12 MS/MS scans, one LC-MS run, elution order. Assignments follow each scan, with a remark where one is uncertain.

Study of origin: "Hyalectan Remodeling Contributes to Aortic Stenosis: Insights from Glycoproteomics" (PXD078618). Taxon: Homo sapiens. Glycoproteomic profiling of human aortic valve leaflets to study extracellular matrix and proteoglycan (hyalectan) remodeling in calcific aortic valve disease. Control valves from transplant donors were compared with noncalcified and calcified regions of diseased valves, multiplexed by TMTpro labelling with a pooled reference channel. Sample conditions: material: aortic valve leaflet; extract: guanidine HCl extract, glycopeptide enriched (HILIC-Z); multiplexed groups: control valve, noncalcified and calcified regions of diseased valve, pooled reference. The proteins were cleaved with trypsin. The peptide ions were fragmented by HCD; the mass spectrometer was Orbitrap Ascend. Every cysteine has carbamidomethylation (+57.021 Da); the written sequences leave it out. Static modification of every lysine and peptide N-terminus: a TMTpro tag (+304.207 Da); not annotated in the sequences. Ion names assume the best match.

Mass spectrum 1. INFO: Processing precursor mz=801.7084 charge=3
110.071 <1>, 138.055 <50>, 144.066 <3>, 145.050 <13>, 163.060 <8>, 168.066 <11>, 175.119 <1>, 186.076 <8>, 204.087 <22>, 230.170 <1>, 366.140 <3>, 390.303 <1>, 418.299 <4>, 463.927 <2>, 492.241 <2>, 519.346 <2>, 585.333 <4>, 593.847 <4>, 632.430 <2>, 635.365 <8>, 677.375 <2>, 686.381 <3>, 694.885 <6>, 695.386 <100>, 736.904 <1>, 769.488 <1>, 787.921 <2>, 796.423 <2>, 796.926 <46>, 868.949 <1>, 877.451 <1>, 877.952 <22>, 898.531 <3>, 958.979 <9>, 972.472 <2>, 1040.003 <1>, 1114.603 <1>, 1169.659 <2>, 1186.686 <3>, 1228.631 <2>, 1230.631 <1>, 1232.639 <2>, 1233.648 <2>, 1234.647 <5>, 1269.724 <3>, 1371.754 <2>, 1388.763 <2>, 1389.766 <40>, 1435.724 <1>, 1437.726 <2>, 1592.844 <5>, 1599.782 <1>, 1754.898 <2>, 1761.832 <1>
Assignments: y(1) +R 175.119, b(1) +I 418.299, b(2) +T 519.346, b(3) +L 632.430, b(4) +H 769.488, b(5) +E 898.531, a(1) 390.303, HexNAc fragment 138.055, HexNAc fragment 144.066, HexNAc-2H2O 168.066, HexNAc-H2O 186.076, HexNAc 204.087, HexHexNAc 366.140, Y1^3 463.927, Y0^2 593.847, Y1^2 695.386, Y2^2 796.926, Y3^2 877.952, Y4^2 958.979, Y5^2 1040.003, Y0 1186.686, Y1 1389.766, Y2 1592.844, Y3 1754.898, H immonium 110.071
Top hit: ITLHEN(+1216.42)R (prob. 90%)
PTMs: an N-glycan of composition HexNAc2Hex5 on N6
Elemental formula: C91[13C]7H164N16[15N]2O50
Species: Homo sapiens

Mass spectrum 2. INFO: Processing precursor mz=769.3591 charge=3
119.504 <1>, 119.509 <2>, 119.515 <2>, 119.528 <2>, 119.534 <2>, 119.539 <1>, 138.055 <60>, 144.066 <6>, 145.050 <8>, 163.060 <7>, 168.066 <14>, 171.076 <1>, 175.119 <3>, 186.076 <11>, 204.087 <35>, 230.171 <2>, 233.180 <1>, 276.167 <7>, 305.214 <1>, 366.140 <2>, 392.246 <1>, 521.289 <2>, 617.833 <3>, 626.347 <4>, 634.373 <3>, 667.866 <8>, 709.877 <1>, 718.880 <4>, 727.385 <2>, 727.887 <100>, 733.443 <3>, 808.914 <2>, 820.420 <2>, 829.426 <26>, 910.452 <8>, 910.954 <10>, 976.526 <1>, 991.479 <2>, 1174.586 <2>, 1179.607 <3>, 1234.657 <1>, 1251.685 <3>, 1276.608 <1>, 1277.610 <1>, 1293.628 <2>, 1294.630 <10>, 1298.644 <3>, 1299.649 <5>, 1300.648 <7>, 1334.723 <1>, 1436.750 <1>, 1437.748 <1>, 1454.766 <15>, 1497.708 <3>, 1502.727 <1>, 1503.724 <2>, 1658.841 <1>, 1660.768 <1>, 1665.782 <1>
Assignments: y(1) +R 175.119, y(2) +T 276.167, b(1) +S 392.246, b(2) +E 521.289, b(3) +L 634.373, b(4) +V 733.443, b(6) +NE 976.526, HexNAc fragment 138.055, HexNAc fragment 144.066, HexNAc-2H2O 168.066, HexNAc-H2O 186.076, HexNAc 204.087, HexHexNAc 366.140, Y0^2 626.347, Y1^2 727.887, Y2^2 829.426, Y3^2 910.452, Y4^2 991.479, Y0 1251.685, Y1 1454.766, cleaved tag 305.214, Y3^2+i 910.954
Top hit: SELVN(+1054.37)ETR (prob. 90%)
PTMs: an N-glycan of composition HexNAc2Hex4 on N5
Elemental formula: C86[13C]7H157N15[15N]2O49
Species: Homo sapiens

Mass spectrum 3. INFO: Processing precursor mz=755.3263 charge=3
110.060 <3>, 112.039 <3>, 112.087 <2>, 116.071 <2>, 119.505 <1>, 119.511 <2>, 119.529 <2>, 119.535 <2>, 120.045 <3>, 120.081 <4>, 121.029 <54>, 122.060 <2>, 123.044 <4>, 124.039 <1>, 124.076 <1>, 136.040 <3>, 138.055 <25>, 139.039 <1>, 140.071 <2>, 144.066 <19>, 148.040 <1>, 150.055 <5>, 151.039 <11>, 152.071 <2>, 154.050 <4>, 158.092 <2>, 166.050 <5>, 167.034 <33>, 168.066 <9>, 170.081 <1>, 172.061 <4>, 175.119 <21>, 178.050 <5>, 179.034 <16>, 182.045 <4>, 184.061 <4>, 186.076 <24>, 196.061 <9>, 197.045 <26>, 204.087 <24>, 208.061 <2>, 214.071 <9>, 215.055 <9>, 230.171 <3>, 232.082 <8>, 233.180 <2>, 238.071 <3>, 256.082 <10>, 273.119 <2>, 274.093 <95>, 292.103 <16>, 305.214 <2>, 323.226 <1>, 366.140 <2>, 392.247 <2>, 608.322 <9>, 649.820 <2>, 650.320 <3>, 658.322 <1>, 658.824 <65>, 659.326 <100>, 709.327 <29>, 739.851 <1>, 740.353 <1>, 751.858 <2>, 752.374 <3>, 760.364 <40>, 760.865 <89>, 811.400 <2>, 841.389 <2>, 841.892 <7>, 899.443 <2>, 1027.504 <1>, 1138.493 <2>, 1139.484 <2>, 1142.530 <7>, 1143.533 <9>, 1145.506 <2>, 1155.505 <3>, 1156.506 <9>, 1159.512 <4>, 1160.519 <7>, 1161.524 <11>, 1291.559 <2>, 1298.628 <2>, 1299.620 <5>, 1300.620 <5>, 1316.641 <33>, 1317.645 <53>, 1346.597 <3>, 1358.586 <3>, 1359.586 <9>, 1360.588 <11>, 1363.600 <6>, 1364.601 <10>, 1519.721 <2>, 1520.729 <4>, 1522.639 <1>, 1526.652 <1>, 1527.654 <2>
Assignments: y(1) +R 175.119, y(6) 709.327, b(1) +S 392.247, b(3) +TD 608.322, b(5) +GS 752.374, b(6) +F 899.443, b(7) +Q 1027.504, b(8) +D 1142.530, y(1)-17 158.092, y(2)-17 273.119, HexNAc fragment 138.055, HexNAc fragment 144.066, HexNAc-2H2O 168.066, HexNAc-H2O 186.076, HexNAc 204.087, NeuAc-H2O 274.093, NeuAc 292.103, HexHexNAc 366.140, Y0^2 658.824, Y1^2 760.364, Y0 1316.641, Y1 1519.721, R-17 immonium 112.087, F immonium 120.081, cleaved tag 305.214, Y0^2+i 659.326, b(8)+i 1143.533, Y0+i 1317.645
Top hit: STDGSFQDR and O-linked sugar of composition HexNAc1Hex1NeuAc2 (+947.323 Da), position not fixed by the fragments (prob. 90%)

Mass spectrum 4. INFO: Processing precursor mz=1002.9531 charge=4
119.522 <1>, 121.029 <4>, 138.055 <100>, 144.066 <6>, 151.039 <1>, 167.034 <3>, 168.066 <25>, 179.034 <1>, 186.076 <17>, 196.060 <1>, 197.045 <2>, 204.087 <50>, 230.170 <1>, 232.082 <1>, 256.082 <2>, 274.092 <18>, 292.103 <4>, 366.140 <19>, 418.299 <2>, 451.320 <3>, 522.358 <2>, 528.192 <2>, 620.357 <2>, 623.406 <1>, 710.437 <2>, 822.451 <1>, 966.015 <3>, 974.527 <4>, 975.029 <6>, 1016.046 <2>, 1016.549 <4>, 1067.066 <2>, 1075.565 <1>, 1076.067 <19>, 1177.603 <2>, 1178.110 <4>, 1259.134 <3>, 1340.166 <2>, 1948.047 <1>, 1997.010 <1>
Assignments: y(1) +K 451.320, y(2) +A 522.358, y(3) +T 623.406, y(4) +S 710.437, b(1) +L 418.299, b(3) +SD 620.357, b(5) +TT 822.451, HexNAc fragment 138.055, HexNAc fragment 144.066, HexNAc-2H2O 168.066, HexNAc-H2O 186.076, HexNAc 204.087, HexHexNAc 366.140, Hex2HexNAc 528.192, Y0^2 974.527, Y1^2 1076.067, Y2^2 1177.603, Y0 1948.047, Y0^2+i 975.029, Y2^2+i 1178.110
Top hit: LSDTTSQSNSTAK, glycosylated (about 2061 Da of glycan, composition uncertain) (prob. 90%)

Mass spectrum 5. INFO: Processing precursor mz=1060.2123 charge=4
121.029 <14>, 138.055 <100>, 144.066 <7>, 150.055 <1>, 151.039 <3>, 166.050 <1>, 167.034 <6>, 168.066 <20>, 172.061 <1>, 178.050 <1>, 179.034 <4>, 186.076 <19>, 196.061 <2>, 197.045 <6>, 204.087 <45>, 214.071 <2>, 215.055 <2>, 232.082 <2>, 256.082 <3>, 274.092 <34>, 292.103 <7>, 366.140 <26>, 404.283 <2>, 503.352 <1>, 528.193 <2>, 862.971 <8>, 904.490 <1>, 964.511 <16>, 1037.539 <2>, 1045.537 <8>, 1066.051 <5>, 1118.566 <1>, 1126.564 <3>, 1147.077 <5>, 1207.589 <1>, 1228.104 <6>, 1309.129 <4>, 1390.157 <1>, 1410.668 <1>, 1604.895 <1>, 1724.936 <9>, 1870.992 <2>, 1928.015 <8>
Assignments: y(10) 1118.566, b(1) +V 404.283, b(2) +V 503.352, HexNAc fragment 138.055, HexNAc fragment 144.066, HexNAc-2H2O 168.066, HexNAc-H2O 186.076, HexNAc 204.087, NeuAc-H2O 274.092, NeuAc 292.103, HexHexNAc 366.140, Hex2HexNAc 528.193, Y1^2 862.971, Y2^2 964.511, Y2+Fuc^2 1037.539, Y3^2 1045.537, Y4^2 1126.564, Y5^2 1207.589, Y1 1724.936, Y1+Fuc 1870.992, Y2 1928.015
Top hit: VVAEN(+2715.96)ITQTSR (prob. 90%)
PTMs: an N-glycan of composition HexNAc5Hex6Fuc1NeuAc2 on N5
Elemental formula: C162[13C]7H282N24[15N]2O97
Species: Homo sapiens

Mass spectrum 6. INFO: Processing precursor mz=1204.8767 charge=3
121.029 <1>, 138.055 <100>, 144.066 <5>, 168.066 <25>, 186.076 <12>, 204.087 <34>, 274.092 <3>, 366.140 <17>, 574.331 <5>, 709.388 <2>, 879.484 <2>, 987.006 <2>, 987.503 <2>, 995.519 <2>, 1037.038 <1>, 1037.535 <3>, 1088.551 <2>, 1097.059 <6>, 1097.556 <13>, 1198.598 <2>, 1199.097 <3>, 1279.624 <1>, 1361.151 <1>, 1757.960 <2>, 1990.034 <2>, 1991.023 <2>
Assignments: no assignments
Top hit: no confident match

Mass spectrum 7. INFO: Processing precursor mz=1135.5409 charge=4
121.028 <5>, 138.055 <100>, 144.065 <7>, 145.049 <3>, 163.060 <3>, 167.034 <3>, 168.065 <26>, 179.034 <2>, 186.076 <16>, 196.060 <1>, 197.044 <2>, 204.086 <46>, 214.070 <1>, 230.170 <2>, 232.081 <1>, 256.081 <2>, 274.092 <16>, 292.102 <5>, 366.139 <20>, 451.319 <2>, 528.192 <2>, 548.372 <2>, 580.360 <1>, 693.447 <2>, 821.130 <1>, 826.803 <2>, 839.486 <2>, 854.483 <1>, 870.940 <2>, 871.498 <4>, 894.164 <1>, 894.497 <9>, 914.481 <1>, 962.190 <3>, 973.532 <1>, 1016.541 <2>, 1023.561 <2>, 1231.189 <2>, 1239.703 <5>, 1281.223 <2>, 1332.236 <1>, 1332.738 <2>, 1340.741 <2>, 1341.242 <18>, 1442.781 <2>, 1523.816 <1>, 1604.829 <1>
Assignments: y(1) +K 451.319, y(2) +E 580.360, y(3) +L 693.447, y(6) +SQD 1023.561, HexNAc fragment 138.055, HexNAc fragment 144.065, HexNAc-2H2O 168.065, HexNAc-H2O 186.076, HexNAc 204.086, HexHexNAc 366.139, Hex2HexNAc 528.192, Y0^3 826.803, Y1^3 894.497, Y2^3 962.190, Y0^2 1239.703, Y1^2 1341.242, Y2^2 1442.781, Y3^2 1523.816, Y4^2 1604.829
Top hit: YEQAKNISQDLEK carrying about 2061 Da of N-glycan of unsettled composition (prob. 90%)

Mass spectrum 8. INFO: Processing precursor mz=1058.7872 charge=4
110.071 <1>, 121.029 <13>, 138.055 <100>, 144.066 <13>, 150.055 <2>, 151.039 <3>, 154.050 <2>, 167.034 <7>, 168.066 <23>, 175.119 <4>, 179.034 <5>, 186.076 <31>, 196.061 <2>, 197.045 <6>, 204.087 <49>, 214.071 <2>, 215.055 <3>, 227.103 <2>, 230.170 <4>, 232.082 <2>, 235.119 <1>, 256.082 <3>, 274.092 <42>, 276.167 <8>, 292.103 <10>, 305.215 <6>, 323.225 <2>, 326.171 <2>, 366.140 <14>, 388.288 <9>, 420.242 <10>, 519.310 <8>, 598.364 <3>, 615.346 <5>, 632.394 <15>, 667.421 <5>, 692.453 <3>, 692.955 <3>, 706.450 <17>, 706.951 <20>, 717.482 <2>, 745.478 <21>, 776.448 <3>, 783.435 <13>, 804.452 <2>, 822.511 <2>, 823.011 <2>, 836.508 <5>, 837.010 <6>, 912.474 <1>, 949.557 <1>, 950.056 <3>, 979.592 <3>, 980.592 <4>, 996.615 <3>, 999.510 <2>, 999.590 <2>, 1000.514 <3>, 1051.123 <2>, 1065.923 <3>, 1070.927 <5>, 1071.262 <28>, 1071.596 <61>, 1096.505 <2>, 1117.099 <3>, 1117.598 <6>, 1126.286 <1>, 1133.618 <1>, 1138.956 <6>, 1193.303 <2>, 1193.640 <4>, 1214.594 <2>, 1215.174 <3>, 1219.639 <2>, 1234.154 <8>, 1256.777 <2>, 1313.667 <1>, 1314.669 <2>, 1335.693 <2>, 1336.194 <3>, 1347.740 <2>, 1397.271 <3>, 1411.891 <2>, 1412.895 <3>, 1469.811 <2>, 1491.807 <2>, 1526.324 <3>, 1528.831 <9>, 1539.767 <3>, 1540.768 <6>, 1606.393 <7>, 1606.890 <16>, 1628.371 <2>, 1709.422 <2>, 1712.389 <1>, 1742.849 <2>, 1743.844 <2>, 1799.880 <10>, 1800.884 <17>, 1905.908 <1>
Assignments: y(1) +R 175.119, y(2) +T 276.167, y(5) +PLE 615.346, y(7) +PA 783.435, y(8) +E 912.474, y(9) +S 999.510, y(11) +SQ 1214.594, y(12) +V 1313.667, y(14) +PE 1539.767, y(16) +PY 1799.880, b(1) +D 420.242, b(2) +V 519.310, b(3) +L 632.394, b(4) +L 745.478, b(6) +PH 979.592, b(7) +K 1411.891, b(7)^2 706.450, b(9)^2 +PY 836.508, b(11)^2 +PE 949.557, a(4) 717.482, HexNAc fragment 138.055, HexNAc fragment 144.066, HexNAc-2H2O 168.066, HexNAc-H2O 186.076, HexNAc 204.087, NeuAc-H2O 274.092, NeuAc 292.103, HexHexNAc 366.140, Y0^3 1070.927, internal PE 227.103, internal PH 235.119, internal PEV 326.171, internal PHK 667.421, H immonium 110.071, cleaved tag 305.215, b(7)^2+i 706.951, b(9)^2+i 837.010, b(11)^2+i 950.056, y(12)+i 1314.669, b(7)+i 1412.895, y(14)+i 1540.768, y(16)+i 1800.884
Top hit: DVLLPHKPYPEVSQSEPAPLETR, carrying O-linked sugar of composition HexNAc2Hex2NeuAc1 (+1021.360 Da) at an undetermined site (prob. 90%)

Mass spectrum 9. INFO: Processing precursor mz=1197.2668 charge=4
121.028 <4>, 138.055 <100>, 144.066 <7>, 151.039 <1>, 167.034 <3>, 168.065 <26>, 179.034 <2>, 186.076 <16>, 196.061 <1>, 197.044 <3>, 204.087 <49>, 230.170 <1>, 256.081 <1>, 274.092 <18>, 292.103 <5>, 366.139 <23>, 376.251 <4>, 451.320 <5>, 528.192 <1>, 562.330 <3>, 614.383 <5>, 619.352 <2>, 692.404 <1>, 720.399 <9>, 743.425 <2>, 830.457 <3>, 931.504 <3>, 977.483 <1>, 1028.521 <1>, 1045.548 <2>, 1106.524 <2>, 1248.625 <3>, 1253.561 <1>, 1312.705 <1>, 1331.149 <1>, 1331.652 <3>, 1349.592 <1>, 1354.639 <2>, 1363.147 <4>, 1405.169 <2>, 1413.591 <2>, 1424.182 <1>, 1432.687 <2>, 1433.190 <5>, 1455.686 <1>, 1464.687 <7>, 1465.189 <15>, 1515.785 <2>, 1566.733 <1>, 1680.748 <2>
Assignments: y(1) +K 451.320, y(2) +Y 614.383, y(3) +E 743.425, y(4) +S 830.457, y(5) +T 931.504, y(6) +N 1045.548, y(9) +PAV 1312.705, b(1) +A 376.251, b(2) +W 562.330, b(3) +G 619.352, b(4) +T 720.399, b(6) +PC 977.483, b(7) +E 1106.524, b(8) +M(+15.99) 1253.561, b(9) +C 1413.591, b(12) +PAV 1680.748, y(6)-17 1028.521, b(9)-64 1349.592, a(4) 692.404, HexNAc fragment 138.055, HexNAc fragment 144.066, HexNAc-2H2O 168.065, HexNAc-H2O 186.076, HexNAc 204.087, HexHexNAc 366.139, Hex2HexNAc 528.192, Y0^2 1363.147, Y1^2 1464.687, Y1^2+i 1465.189
Top hit: AWGTPCEM(+15.99)CPAVNTSEYK plus an N-glycan near 2061 Da; its composition is open (prob. 90%)

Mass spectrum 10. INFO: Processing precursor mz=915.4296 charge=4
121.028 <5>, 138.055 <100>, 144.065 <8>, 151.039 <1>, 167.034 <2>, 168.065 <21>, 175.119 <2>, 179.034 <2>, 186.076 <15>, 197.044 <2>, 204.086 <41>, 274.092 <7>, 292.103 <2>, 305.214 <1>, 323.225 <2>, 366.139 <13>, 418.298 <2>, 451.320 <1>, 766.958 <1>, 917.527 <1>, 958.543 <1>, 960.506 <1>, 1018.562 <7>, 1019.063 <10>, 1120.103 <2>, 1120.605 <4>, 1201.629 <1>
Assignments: no assignments
Top hit: unknown

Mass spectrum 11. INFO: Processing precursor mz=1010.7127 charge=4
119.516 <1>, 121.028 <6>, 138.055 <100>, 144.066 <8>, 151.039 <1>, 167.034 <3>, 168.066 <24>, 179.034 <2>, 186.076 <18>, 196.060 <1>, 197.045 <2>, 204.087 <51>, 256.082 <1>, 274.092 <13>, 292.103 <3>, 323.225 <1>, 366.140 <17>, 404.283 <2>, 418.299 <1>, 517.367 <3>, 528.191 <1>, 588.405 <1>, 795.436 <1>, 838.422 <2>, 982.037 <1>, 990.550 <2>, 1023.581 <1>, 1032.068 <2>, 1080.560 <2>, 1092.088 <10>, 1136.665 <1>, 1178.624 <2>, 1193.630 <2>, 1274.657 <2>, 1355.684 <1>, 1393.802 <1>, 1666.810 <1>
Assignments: y(6) 838.422, b(1) +V 404.283, b(2) +L 517.367, HexNAc fragment 138.055, HexNAc fragment 144.066, HexNAc-2H2O 168.066, HexNAc-H2O 186.076, HexNAc 204.087, NeuAc-H2O 274.092, NeuAc 292.103, HexHexNAc 366.140, Hex2HexNAc 528.191, Y0^2 990.550, Y1^2 1092.088, Y2^2 1193.630, Y3^2 1274.657, Y4^2 1355.684
Top hit: VLPVNVTDYCQLVR, glycosylated (about 2060 Da of glycan, composition uncertain) (prob. 90%)

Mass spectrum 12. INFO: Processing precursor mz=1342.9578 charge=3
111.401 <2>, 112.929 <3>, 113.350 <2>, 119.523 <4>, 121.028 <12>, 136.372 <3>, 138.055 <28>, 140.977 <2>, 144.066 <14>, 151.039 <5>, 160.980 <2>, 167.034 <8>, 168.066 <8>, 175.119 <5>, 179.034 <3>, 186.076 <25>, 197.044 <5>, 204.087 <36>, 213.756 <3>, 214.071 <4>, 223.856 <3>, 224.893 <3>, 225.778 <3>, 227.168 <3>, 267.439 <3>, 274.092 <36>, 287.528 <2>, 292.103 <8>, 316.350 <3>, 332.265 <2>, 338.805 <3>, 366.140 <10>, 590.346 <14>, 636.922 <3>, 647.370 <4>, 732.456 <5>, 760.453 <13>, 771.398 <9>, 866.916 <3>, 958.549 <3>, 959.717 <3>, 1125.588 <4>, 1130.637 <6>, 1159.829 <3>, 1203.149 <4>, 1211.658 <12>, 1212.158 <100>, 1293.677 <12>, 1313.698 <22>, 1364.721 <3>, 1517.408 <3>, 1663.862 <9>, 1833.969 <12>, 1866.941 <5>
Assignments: y(1) +R 175.119, y(6) 771.398, y(10) 1125.588, y(12) +PA 1293.677, y(13) +A 1364.721, y(16) +PTT 1663.862, y(18) +GL 1833.969, b(3) +GLD 590.346, b(4) +G 647.370, b(5) +L 760.453, b(7) +PT 958.549, b(9) +TA 1130.637, a(5) 732.456, HexNAc fragment 138.055, HexNAc fragment 144.066, HexNAc-2H2O 168.066, HexNAc-H2O 186.076, HexNAc 204.087, NeuAc-H2O 274.092, NeuAc 292.103, HexHexNAc 366.140, Y0^2 1212.158, Y1^2 1313.698
Top hit: GLDGLPTTAPAGPSLPIQEER with O-linked sugar of composition HexNAc2Hex2NeuAc3 (+1603.551 Da) (unlocalised) (prob. 90%)